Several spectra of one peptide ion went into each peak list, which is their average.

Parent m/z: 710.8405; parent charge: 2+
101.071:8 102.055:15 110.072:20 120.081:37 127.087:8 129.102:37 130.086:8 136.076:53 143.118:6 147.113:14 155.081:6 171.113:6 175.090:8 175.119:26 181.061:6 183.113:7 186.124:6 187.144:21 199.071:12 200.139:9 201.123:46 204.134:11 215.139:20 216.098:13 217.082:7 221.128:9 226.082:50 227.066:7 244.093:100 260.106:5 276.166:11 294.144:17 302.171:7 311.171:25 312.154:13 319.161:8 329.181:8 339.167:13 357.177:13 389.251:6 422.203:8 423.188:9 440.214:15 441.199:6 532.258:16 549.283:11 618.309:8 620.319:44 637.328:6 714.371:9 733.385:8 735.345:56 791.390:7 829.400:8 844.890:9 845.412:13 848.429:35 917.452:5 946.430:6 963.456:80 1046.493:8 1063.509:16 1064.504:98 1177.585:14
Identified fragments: b2 (244.09), y9 (1064.50), y8 (963.46), y6 (735.35), b2-H2O (226.08), y5 (620.32), y7 (848.43), y1 (175.12), internal-IT-CO (187.14), internal-IT (215.14), y4-NH3 (532.26), b4-H2O (440.21), a1 (102.06), y10 (1177.59), b3 (357.18), b3-H2O (339.17), a2 (216.10), internal-TN(deam)-H2O (199.07), y2 (276.17), y4 (549.28), y9-H2O (1046.49), a3 (329.18), internal-TN(deam) (217.08), b2-NH3 (227.07), b4-NH3 (441.20), y8-NH3 (946.43), y3 (389.25)
Match: ENITN(deam)LDAC(cam)ITR, 99%
Modified residues: deamidation on N5 and carbamidomethylation on C9
Formula: C57H97N17O23S
Theoretical neutral mass: 1419.6664 Da
Matched intensity: 59%
Bonds covered: 10 of 11
Source protein: PTS system glucose-specific EIICB component (ptsG, P69786)
Organism: Escherichia coli

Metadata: This sample is of Escherichia coli origin. How were the ions fragmented? By HCD.